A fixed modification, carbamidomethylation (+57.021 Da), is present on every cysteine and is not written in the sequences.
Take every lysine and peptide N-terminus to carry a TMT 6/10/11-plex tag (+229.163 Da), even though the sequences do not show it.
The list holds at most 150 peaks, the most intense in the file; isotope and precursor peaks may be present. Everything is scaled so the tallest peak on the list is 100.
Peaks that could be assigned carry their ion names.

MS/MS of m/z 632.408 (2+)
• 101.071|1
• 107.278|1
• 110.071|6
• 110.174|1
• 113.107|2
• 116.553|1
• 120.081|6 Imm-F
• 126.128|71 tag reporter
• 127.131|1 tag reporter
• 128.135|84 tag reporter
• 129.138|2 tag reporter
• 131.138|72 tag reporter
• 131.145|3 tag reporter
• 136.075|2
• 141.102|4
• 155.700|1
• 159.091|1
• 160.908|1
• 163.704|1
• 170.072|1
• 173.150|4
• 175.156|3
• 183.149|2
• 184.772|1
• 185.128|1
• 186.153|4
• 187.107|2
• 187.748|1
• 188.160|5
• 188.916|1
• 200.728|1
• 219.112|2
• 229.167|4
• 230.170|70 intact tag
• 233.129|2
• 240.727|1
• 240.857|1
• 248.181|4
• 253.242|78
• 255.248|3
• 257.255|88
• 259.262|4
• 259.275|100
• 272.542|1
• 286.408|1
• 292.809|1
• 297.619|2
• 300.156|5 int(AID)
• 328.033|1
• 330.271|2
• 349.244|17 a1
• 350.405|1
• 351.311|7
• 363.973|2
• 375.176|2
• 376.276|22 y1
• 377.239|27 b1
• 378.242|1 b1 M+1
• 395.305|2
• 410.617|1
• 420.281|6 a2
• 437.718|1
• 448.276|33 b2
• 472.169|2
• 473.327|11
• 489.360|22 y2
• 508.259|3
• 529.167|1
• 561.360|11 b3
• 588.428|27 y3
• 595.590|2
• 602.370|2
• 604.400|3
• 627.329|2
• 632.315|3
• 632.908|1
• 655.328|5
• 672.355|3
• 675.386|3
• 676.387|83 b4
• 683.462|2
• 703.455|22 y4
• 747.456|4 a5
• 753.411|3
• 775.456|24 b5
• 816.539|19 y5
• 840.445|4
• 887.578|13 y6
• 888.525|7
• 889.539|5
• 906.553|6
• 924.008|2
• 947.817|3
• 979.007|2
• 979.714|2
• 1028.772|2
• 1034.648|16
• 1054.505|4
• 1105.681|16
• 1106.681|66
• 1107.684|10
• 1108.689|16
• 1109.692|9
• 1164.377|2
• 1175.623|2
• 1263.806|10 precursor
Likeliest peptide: FAIDVLK 99%
Mods: only the fixed ones
Explained intensity: 53%
Backbone bonds with an ion: 6 of 6
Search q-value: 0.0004
Order taken from the database: none

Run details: The biological material was derived from Mytilus galloprovincialis. Proteins were subjected to digestion with trypsin. The spectra were recorded on LTQ Orbitrap Elite.